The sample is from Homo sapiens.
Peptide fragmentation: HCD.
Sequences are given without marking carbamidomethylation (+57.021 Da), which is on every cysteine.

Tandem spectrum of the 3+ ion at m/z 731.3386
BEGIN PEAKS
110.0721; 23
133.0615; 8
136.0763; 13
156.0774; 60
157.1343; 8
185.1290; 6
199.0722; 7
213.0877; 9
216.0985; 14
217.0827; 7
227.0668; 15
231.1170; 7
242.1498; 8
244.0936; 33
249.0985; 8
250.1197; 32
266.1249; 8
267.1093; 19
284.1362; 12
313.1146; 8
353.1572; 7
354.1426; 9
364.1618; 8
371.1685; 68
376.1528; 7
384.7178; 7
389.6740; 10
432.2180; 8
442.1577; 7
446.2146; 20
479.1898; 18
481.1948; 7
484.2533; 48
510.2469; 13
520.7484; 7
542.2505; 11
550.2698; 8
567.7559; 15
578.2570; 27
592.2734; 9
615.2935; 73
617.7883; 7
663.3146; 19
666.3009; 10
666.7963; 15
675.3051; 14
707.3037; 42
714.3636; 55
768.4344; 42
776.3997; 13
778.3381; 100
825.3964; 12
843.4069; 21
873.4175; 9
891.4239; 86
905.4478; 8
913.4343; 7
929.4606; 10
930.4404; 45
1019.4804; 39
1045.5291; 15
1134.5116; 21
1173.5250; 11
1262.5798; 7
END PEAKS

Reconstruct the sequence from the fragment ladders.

The precursor has m/z 731.3386 and charge 3+, which gives a neutral mass of 2190.994 Da.

y series, read from the C-terminus, starting from water plus a proton (19.018):
y1 156.0774: +137.0596 = H
y2 284.1362: +128.0588 = Q
y3 371.1685: +87.0323 = S
y4 484.2533: +113.0848 = L/I
y5 615.2935: +131.0402 = M
y6 714.3636: +99.0701 = V
y7 843.4069: +129.0433 = a gap consistent with E
y8 930.4404: +87.0335 = S
y10 1173.5250: +243.0846 = a gap that may be D + Q, or E + N, or G + W (this step gives no order)
What is left from the last y ion to MH+: 1018.48 = an open gap

From the N-terminus, the b series, with one proton (1.007) as its origin:
b2 213.0877: +212.0804 = a gap that may be D + P (this step gives no order)
b4 479.1898: +266.1021 = a gap that may be E + H (this step gives no order)
b5 578.2570: +99.0672 = V
b6 707.3037: +129.0467 = E
b7 778.3381: +71.0344 = A
b8 891.4239: +113.0858 = L/I
b9 1019.4804: +128.0565 = Q
b10 1134.5116: +115.0312 = D
b11 1262.5798: +128.0682 = Q

Sequence with mass gaps: [212.0804][266.1021]VEALQDQS[129.0433]VMLSQH. Each L may be isoleucine.

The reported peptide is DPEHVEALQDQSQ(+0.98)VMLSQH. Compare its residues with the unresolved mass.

212.0804 Da is DP, whose residues add up to 212.080.
266.1021 Da is EH, whose residues add up to 266.102.
129.0433 Da is Q(+0.98), whose residues add up to 129.043.
The peptide's calculated mass is 2190.985 Da.

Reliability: 99%
Interpreted peaks:
- imm H, 110.0721
- y1, 156.0774
- int. AL-28, 157.1343
- int. AL, 185.1290
- int. SQ(+0.98)-18, 199.0722
- b2, 213.0877
- int. QS, 216.0985
- int. SQ(+0.98), 217.0827
- int. VM, 231.1170
- int. LQ, 242.1498
- int. QD, 244.0936
- y2-18, 266.1249
- y2-17, 267.1093
- y2, 284.1362
- y3-18, 353.1572
- y3-17, 354.1426
- int. PEH, 364.1618
- y3, 371.1685
- b7^2+, 389.6740
- b8^2+, 446.2146
- b4, 479.1898
- y4, 484.2533
- b9^2+, 510.2469
- y9-18^2+, 520.7484
- b10^2+, 567.7559
- b5, 578.2570
- int. PEHVE, 592.2734
- y5, 615.2935
- int. PEHVEA, 663.3146
- b12-18^2+, 666.3009
- b12-17^2+, 666.7963
- b12^2+, 675.3051
- b6, 707.3037
- y6, 714.3636
- b7, 778.3381
- y7-18, 825.3964
- y7, 843.4069
- b8-18, 873.4175
- b8, 891.4239
- y8, 930.4404
- b9, 1019.4804
- b10, 1134.5116
- y10, 1173.5250
- b11, 1262.5798